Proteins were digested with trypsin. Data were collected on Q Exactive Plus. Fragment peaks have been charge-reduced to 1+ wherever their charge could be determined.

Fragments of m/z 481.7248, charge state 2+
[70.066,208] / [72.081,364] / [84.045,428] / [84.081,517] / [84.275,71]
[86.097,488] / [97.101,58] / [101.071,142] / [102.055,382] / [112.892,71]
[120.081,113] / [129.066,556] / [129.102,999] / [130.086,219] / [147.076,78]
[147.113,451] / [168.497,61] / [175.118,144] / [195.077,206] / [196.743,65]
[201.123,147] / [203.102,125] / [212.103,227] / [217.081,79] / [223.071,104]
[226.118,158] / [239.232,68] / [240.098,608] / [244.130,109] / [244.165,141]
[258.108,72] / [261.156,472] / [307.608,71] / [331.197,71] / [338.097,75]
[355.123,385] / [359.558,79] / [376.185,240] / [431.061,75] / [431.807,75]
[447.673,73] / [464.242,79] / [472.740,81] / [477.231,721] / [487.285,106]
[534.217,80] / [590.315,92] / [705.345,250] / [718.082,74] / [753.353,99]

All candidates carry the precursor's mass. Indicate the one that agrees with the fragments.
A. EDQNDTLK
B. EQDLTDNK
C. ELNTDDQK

(B)

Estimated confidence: high, 99%
Peak annotations: 147.113 y1; 261.156 y2; 376.185 y3; 477.231 y4; 590.315 y5; 705.345 y6; 258.108 b2; 129.102 y1-H2O; 130.086 y1-NH3; 244.130 y2-NH3; 240.098 b2-H2O; 355.123 b3-H2O; 102.055 a1; 217.081 internal TD; 84.045 imm(E-H2O); 84.081 imm(K-NH3); 86.097 imm(L/I); 101.071 imm(Q)